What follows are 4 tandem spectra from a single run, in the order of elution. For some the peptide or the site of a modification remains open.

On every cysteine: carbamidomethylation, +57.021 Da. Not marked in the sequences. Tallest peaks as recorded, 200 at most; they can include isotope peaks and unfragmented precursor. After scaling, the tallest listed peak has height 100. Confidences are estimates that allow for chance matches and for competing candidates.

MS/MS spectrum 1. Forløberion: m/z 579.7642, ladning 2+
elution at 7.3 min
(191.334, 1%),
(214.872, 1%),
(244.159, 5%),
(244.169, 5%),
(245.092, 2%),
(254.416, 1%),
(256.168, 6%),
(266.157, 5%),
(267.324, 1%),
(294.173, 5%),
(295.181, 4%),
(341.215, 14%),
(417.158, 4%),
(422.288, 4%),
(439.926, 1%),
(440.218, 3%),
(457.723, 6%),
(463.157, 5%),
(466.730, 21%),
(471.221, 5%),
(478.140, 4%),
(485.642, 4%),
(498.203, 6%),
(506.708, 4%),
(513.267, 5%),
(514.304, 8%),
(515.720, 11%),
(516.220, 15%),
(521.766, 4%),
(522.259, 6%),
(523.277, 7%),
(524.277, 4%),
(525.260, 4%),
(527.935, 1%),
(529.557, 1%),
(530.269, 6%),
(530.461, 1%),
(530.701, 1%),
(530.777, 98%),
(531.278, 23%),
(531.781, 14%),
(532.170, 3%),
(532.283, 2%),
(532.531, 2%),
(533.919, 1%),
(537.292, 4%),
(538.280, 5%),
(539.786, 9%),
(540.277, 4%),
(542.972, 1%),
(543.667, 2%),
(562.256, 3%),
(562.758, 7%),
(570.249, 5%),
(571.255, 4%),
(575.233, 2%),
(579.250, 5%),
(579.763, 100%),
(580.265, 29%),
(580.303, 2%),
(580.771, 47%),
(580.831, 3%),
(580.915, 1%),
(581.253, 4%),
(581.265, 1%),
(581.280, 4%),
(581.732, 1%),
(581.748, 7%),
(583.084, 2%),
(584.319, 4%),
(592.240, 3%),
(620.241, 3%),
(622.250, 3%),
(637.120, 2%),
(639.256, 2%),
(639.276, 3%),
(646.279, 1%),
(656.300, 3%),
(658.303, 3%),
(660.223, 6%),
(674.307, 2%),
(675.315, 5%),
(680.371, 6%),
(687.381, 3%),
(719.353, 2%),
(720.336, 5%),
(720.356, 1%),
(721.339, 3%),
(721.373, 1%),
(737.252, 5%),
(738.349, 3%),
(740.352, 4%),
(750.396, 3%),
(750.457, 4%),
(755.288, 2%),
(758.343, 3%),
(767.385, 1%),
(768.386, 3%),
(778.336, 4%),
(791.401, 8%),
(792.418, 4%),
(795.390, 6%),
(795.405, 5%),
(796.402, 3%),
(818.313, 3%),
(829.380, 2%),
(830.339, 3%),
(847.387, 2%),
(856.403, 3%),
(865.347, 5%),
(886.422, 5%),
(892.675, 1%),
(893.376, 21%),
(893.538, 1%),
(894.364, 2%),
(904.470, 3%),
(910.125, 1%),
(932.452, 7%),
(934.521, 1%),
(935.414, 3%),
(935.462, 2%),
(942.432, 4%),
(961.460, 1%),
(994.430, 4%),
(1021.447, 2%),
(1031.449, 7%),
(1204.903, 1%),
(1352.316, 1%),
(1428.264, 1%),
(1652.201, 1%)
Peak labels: -
Interpretation: unknown

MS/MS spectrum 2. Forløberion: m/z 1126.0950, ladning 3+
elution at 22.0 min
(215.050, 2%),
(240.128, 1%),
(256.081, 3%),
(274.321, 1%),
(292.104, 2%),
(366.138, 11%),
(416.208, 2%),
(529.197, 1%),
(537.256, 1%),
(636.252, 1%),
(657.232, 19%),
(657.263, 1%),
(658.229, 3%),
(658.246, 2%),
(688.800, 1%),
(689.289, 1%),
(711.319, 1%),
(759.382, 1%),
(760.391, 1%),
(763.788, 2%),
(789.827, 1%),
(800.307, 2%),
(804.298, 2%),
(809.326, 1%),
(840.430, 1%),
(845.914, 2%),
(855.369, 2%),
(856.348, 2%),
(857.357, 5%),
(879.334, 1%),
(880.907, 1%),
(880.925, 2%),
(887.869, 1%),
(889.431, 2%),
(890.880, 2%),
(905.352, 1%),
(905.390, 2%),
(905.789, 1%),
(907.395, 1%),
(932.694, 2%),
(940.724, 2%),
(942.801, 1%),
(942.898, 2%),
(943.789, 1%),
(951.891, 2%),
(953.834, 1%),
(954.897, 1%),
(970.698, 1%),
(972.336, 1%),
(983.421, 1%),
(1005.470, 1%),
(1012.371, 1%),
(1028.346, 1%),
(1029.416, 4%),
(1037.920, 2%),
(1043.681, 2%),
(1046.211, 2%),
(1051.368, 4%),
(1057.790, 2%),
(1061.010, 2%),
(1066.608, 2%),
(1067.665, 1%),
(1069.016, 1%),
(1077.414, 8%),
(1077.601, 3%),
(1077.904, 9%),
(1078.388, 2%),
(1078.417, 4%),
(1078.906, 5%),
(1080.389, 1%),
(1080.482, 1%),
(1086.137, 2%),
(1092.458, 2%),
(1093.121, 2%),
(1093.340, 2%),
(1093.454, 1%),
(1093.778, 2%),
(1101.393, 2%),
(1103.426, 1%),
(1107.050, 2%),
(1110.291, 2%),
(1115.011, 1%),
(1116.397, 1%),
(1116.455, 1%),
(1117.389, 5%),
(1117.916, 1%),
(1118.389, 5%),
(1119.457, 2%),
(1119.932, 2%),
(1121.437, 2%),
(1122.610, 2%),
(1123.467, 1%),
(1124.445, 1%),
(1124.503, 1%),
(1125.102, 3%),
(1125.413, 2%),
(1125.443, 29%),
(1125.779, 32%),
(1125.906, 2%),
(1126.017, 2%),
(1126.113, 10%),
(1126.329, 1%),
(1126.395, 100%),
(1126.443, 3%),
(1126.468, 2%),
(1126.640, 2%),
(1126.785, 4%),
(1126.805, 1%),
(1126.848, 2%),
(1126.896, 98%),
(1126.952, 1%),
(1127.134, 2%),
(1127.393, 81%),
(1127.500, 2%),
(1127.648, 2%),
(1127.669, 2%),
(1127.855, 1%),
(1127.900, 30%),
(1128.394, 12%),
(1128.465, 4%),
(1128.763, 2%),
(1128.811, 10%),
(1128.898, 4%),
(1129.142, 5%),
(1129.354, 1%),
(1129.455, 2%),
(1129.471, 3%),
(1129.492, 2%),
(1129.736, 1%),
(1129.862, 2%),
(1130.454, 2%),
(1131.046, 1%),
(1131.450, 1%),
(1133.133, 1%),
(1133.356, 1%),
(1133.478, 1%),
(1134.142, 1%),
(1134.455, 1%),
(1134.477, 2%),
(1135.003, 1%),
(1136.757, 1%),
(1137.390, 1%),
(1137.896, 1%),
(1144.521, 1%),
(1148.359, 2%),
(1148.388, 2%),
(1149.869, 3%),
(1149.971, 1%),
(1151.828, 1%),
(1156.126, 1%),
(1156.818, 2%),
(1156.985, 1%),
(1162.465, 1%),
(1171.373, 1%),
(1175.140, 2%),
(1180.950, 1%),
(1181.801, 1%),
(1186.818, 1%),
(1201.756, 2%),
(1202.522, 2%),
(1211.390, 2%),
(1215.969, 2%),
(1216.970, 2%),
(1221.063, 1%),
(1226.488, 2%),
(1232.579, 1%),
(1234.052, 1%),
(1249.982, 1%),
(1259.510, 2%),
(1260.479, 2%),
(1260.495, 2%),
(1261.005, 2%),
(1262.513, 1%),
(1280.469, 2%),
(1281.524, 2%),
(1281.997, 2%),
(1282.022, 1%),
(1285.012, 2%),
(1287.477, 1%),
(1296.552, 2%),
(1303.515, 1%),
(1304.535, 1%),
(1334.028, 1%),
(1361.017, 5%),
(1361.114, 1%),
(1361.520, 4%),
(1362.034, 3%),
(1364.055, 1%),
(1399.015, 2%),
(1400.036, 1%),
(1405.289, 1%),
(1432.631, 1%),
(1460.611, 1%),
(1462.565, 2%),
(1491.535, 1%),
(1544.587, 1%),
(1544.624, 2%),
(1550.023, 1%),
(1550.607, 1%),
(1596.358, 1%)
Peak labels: -
Interpretation: none found

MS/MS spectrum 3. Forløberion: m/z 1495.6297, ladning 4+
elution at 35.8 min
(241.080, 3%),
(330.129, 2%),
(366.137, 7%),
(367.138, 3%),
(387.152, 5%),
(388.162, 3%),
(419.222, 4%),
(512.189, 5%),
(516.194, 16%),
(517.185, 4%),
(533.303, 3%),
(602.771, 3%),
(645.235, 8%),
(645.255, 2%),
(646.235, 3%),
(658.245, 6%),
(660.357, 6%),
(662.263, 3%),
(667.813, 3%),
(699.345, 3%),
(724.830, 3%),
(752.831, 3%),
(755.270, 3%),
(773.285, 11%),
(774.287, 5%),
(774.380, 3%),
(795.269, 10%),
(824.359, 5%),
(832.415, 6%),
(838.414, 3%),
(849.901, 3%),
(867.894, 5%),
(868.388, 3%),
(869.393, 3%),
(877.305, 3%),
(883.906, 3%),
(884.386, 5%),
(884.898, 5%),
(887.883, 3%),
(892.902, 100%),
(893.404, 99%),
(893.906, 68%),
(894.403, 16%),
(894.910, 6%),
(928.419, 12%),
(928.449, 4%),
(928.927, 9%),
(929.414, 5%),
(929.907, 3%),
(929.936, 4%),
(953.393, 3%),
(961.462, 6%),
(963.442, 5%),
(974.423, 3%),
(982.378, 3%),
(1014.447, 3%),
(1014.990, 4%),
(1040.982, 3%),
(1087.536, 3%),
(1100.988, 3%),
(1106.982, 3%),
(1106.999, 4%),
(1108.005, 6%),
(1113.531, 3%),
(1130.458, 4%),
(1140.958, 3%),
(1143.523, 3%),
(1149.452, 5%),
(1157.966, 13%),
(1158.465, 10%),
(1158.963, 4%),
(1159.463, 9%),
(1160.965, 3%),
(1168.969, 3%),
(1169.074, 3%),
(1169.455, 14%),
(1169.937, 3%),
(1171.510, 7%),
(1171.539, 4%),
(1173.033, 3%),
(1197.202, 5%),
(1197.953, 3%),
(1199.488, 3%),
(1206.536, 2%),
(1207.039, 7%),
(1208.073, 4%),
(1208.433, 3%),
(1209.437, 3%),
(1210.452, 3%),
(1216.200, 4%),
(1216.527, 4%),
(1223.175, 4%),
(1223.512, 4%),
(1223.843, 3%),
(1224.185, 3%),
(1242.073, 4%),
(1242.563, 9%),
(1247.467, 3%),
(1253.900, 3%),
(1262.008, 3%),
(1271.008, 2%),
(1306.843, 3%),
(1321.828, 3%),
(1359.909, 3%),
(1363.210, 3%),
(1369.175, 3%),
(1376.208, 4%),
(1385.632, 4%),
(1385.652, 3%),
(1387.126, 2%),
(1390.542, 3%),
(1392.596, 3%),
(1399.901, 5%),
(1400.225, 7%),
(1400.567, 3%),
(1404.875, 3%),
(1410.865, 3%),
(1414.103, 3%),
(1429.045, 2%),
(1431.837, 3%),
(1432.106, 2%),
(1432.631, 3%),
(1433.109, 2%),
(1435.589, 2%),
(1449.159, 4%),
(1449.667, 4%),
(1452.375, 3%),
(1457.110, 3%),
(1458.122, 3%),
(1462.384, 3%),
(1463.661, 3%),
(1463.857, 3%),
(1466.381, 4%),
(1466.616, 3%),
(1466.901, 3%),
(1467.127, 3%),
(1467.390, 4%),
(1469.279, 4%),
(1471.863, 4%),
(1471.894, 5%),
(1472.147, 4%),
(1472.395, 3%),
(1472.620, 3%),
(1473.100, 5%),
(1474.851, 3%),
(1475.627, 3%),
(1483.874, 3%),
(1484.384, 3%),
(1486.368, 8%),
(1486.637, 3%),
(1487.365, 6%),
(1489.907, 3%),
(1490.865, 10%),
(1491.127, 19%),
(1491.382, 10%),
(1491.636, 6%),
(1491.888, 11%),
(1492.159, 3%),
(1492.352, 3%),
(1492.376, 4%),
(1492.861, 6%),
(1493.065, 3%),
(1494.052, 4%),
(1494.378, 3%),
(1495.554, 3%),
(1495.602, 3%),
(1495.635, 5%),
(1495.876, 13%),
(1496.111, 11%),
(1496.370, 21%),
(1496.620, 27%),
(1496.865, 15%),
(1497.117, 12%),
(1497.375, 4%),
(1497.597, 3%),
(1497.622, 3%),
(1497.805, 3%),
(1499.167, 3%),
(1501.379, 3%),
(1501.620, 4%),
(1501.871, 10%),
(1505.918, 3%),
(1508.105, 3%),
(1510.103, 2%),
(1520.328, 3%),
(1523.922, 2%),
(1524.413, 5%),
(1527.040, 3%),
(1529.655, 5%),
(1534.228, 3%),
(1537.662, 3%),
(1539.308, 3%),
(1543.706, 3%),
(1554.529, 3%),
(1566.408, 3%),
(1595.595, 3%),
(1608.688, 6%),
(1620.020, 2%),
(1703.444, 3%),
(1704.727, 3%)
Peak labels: -
Interpretation: none found

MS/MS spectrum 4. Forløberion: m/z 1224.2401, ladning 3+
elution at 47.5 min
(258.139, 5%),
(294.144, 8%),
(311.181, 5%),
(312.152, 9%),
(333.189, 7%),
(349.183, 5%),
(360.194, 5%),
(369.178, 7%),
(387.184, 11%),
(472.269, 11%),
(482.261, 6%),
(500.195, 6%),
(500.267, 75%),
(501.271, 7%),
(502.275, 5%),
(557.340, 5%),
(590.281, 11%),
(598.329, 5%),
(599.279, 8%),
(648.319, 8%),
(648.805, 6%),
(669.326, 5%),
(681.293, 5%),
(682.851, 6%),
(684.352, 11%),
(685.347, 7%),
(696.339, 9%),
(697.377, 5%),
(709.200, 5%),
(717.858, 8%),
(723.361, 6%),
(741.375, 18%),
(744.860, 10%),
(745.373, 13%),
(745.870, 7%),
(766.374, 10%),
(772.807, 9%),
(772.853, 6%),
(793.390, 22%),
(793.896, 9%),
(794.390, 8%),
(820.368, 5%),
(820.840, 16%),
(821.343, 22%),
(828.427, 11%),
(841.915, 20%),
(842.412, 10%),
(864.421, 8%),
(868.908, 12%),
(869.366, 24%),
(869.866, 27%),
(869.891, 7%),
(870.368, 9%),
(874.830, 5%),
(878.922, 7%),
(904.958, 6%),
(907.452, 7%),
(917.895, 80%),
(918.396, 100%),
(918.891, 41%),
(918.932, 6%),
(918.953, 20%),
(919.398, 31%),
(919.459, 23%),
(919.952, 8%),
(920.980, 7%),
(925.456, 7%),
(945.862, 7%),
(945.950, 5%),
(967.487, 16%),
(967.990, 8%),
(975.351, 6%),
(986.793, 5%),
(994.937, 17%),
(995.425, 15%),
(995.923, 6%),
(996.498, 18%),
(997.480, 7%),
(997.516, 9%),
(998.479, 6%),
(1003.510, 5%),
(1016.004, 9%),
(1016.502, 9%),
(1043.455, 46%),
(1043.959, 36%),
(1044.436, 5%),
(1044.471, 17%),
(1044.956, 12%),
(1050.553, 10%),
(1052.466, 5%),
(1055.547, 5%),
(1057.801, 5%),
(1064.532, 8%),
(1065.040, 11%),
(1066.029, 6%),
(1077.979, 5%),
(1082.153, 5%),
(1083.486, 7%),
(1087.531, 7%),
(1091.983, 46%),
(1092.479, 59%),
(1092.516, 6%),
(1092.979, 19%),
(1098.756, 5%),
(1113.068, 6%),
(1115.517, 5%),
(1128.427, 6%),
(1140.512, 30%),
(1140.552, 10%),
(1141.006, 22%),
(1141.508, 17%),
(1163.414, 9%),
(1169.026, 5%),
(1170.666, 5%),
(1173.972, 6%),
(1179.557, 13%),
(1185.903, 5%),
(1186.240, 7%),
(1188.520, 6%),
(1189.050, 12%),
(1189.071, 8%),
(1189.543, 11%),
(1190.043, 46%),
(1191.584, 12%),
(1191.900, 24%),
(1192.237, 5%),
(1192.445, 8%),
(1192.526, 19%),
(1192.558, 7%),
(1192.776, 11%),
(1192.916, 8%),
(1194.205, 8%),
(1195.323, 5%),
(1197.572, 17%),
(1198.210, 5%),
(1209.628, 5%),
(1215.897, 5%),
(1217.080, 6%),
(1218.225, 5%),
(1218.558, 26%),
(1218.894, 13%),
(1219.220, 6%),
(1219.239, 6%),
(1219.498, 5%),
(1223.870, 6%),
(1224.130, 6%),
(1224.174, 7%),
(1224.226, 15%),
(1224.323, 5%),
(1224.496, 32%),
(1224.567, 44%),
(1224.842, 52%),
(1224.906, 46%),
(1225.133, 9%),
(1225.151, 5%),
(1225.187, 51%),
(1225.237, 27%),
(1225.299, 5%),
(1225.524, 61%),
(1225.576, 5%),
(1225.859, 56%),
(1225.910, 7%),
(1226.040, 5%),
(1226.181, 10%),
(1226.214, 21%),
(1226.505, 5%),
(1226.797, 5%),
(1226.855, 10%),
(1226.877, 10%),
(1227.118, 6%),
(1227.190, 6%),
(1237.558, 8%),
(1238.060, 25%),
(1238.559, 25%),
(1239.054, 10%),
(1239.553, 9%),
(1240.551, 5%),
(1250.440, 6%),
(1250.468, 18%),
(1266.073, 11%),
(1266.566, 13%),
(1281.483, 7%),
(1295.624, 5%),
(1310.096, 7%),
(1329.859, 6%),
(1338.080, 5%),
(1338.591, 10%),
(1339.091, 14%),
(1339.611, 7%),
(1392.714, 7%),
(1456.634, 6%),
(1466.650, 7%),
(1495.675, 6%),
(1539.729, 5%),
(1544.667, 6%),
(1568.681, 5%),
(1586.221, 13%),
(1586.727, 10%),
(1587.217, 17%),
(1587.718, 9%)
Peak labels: -
Interpretation: no confident match

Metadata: The biological source of the sample is Homo sapiens. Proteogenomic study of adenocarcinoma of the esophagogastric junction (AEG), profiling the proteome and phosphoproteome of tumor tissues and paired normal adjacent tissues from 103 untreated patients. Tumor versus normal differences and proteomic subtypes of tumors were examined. Digestion was done with trypsin. The measurements were made on autoflex.